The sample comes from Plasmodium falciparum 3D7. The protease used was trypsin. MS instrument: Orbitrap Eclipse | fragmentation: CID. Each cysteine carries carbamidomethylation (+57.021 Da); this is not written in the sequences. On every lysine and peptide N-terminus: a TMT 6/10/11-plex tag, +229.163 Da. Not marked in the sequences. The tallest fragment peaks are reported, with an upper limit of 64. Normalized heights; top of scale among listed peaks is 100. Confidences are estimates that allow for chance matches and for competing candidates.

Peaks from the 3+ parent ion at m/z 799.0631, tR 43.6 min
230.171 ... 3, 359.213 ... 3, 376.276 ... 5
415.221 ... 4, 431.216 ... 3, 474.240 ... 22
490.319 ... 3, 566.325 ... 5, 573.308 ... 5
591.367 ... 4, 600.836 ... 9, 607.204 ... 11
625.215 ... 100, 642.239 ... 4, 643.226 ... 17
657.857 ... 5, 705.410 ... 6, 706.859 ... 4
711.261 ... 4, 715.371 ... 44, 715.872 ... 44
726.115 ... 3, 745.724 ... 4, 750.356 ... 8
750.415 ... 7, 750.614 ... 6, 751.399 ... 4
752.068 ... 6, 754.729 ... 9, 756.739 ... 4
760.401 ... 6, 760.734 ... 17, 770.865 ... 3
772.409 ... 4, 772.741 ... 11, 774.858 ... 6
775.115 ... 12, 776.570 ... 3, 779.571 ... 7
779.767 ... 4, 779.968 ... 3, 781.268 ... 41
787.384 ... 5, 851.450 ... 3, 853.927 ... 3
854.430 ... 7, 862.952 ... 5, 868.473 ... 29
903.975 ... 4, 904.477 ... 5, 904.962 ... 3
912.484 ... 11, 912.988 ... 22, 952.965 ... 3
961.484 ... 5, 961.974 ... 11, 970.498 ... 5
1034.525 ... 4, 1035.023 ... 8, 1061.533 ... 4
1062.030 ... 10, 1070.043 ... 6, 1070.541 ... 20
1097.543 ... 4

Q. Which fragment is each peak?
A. [(376.28, "y1"), (490.32, "y2"), (591.37, "y3"), (705.41, "y4"), (868.47, "y5"), (1097.54, "y7"), (961.48, "y12 2+"), (359.21, "b1"), (474.24, "b2"), (573.31, "b3"), (566.33, "b6 2+"), (851.45, "y5-NH3"), (862.95, "y11-H3PO4 2+"), (912.48, "y12-H3PO4 2+"), (952.97, "y12-NH3 2+"), (600.84, "b7-H3PO4 2+"), (657.86, "b8-H3PO4 2+"), (715.37, "b9-H3PO4 2+"), (853.93, "b11-H3PO4 2+"), (230.17, "cleaved tag"), (715.87, "b9-H3PO4 2+ M+1"), (912.99, "y12-H3PO4 2+ M+1")]

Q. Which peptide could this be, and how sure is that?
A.
  EDVSNKS[Phospho]NDYNTNK - fairly confident
  EDVS[Phospho]NKSNDYNTNK - doubtful
Positional isomers that this scan does not fully resolve.

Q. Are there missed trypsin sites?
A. 1 left uncut: after K6.

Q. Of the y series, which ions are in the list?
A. y1, y2, y3, y4, y5, y7 and y12.